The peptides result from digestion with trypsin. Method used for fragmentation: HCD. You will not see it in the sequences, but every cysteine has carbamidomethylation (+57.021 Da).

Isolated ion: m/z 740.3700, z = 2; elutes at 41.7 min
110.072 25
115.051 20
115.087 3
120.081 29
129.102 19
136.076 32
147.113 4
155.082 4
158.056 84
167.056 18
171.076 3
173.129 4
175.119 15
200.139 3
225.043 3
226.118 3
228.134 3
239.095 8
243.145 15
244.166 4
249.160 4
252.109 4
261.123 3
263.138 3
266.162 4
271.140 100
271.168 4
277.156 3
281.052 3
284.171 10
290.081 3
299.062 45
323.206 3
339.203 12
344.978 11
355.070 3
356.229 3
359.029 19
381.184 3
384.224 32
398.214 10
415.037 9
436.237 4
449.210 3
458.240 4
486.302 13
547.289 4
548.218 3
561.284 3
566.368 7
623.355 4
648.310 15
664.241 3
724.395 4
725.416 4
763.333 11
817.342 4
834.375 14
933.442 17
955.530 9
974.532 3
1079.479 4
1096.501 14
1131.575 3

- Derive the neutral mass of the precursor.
  1478.725 Da, obtained as 2 × (m/z − 1.00728).

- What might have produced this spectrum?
  (+43.01)-NLLYVADSYNHK
Assignment confidence: 0.90

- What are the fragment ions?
    110.072 immonium H
  129.102 y(1)-H2O
  136.076 immonium Y
  147.113 y(1)
  158.056 b(1)
  243.145 a(2)
  249.160 int. LY-CO
  252.109 int. NH
  263.138 int. YV
  266.162 y(2)-H2O
  271.140 b(2)
  277.156 int. LY
  284.171 y(2)
  356.229 a(3)
  381.184 y(3)-NH3
  384.224 b(3)
  398.214 y(3)
  547.289 b(4)
  561.284 y(4)
  648.310 y(5)
  763.333 y(6)
  817.342 y(7)-NH3
  834.375 y(7)
  933.442 y(8)
  1079.479 y(9)-NH3
  1096.501 y(9)

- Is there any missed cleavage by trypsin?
  Missed sites: 0.

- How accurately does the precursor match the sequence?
  Expected m/z 740.3650; deviation +6.8 ppm.

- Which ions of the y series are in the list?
  y1, y2, y3, y4, y5, y6, y7, y8 and y9.

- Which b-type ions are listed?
  b1, b2, b3 and b4.